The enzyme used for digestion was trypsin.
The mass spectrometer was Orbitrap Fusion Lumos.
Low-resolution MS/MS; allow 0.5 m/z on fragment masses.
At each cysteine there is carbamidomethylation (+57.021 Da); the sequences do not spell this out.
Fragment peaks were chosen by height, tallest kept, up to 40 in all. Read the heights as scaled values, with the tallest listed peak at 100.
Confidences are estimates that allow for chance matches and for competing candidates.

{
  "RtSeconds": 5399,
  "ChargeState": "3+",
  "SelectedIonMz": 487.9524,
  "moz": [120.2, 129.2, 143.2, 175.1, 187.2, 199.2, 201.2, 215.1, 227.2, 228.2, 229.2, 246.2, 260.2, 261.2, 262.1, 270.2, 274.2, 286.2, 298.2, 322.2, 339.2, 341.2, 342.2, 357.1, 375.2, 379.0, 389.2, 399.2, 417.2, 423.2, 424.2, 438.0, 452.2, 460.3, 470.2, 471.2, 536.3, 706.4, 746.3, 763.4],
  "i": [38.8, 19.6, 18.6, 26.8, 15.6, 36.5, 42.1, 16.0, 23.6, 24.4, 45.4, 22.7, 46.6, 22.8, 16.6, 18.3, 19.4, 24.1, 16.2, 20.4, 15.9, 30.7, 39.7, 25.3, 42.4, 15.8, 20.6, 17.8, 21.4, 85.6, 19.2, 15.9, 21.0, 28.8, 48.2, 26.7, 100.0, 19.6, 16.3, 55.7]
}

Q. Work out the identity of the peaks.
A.
ion	m/z
immonium F	120.2
y1+	175.1
a2+	199.2
b2+	227.2
y2+	322.2
b3+	341.2
b8++	379.0
y3+	423.2
y3+ 13C	424.2
y4+	536.3
y6+	706.4
y7+	763.4

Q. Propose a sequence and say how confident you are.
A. {"LLNTGSLGGLLTFR": "99%"}

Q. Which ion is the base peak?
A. m/z 536.3, ion y4+, the last 4 residues (LTFR), charge 1+.

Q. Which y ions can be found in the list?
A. y1, y2, y3, y4, y6 and y7.

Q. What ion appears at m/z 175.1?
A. Identity of m/z 175.1: y1+ - the last residue (R), charge 1+.